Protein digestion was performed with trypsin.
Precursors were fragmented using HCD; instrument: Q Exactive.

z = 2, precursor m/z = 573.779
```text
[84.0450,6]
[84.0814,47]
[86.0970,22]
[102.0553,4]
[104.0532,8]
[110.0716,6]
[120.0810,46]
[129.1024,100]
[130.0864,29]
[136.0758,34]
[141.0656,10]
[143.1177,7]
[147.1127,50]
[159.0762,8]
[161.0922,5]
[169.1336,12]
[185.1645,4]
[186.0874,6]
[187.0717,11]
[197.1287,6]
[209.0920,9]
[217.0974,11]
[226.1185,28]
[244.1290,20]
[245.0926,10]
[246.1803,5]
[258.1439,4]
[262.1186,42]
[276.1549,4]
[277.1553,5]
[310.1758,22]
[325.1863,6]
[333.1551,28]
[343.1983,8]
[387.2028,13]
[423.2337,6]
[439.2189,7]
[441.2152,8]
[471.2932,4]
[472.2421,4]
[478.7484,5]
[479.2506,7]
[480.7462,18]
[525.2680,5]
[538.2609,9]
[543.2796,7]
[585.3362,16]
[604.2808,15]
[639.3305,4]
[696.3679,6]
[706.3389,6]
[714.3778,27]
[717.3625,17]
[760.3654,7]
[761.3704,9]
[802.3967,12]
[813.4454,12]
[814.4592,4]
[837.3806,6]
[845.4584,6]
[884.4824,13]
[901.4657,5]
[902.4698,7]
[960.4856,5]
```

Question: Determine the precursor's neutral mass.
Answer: The m/z less the proton mass (1.00728), all multiplied by 2, is 1145.543 Da.

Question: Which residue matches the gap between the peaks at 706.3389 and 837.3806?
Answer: The gap equals 131.0417 and corresponds to methionine (M), which has a residue mass of 131.0405.

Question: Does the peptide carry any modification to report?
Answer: No, none.

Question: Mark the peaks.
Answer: y1 +K 147.1127, y2 +Y 310.1758, y3 +M 441.2152, y4 +Y 604.2808, y5 +L 717.3625, y6 +K 845.4584, y6²⁺ 423.2337, y7 +D 960.4856, y7²⁺ 480.7462, y8²⁺ +D 538.2609, b2 +AD 187.0717, b5 +DKL 543.2796, b6 +Y 706.3389, b7 +M 837.3806, y1-H2O 129.1024, y1-NH3 130.0864, b5-H2O 525.2680, a2 159.0762, int. DDKL 472.2421, imm(K-NH3) 84.0814, imm(L/I) 86.0970, imm(M) 104.0532, imm(Y) 136.0758

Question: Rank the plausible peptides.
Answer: ADDKLYMYK
Conf.: 0.99

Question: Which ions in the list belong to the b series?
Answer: b2, b5, b6 and b7.